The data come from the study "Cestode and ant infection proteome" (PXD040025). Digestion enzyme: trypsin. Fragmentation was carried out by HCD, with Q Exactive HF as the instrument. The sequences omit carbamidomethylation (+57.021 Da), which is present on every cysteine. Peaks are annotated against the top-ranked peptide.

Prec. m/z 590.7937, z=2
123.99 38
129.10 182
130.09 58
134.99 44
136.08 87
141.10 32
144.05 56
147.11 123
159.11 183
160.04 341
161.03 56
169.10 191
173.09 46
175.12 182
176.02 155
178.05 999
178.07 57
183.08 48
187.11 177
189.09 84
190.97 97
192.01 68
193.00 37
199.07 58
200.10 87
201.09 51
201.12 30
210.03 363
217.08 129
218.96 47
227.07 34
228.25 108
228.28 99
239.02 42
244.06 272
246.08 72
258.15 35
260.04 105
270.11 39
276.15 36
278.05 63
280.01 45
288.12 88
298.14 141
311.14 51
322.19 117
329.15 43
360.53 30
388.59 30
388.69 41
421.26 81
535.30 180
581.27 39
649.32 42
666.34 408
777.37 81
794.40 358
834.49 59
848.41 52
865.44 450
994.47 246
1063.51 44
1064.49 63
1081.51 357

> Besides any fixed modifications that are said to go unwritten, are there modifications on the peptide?
No, none.

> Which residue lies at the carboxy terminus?
That is arginine (R).

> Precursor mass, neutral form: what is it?
1179.573 Da, from (m/z − 1.00728) × 2.

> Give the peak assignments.
159.11 a2, 169.10 b2-H2O, 173.09 internal EA-CO, 175.12 y1, 183.08 internal EA-H2O, 187.11 b2, 189.09 internal SE-CO, 199.07 internal SE-H2O, 200.10 internal AQ, 201.09 internal EA, 217.08 internal SE, 270.11 internal SEA-H2O, 288.12 internal SEA, 298.14 b3-H2O, 311.14 internal EAQ-H2O, 322.19 y2, 329.15 internal EAQ, 421.26 y3, 535.30 y4, 649.32 y5-NH3, 666.34 y5, 777.37 y6-NH3, 794.40 y6, 848.41 y7-NH3, 865.44 y7, 994.47 y8, 1063.51 y9-H2O, 1064.49 y9-NH3, 1081.51 y9

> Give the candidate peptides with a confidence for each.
{"VSEAQMNVFR": "99%"}

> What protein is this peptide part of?
Carbonic anhydrase 2-like (LOC112457326, A0A6J1Q1P0, Temnothorax curvispinosus), residues 234 to 243 (shared; other genes: 1).

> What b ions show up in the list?
b2.